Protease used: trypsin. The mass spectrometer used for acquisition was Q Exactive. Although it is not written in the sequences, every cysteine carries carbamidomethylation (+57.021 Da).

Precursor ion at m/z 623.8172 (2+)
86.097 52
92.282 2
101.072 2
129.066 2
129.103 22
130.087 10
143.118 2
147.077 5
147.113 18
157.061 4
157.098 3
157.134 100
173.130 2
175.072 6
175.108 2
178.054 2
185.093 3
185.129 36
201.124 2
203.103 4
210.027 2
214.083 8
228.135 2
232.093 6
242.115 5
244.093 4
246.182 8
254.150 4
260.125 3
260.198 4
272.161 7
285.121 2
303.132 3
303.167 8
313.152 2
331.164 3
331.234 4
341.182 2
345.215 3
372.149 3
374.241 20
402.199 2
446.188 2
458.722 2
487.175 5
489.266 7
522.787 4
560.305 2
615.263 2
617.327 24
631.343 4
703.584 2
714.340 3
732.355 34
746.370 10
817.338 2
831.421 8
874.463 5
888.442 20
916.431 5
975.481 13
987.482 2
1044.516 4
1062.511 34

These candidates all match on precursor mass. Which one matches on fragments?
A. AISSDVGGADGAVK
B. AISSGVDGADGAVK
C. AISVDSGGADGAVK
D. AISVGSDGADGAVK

B, sequence AISSGVDGADGAVK. Matches among the b and y ions: 11 for A, 13 for B, 10 for C and 11 for D.

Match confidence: very strong
Fragment ions:
m/z 147.11: y1
m/z 246.18: y2
m/z 374.24: y4
m/z 489.27: y5
m/z 560.31: y6
m/z 617.33: y7
m/z 732.36: y8
m/z 831.42: y9
m/z 888.44: y10
m/z 975.48: y11
m/z 1062.51: y12
m/z 185.13: b2
m/z 272.16: b3
m/z 129.10: y1-H2O
m/z 130.09: y1-NH3
m/z 714.34: y8-H2O
m/z 254.15: b3-H2O
m/z 341.18: b4-H2O
m/z 157.13: a2
m/z 101.07: int. GA-CO
m/z 129.07: int. GA
m/z 147.08: int. SS-CO
m/z 157.06: int. SS-H2O
m/z 157.10: int. GV
m/z 173.13: int. IS-CO
m/z 175.07: int. SS
m/z 201.12: int. IS
m/z 214.08: int. SSG-H2O
m/z 228.14: int. GAV
m/z 232.09: int. SSG
m/z 244.09: int. DGA
m/z 331.16: int. SSGV
m/z 86.10: Imm-L/I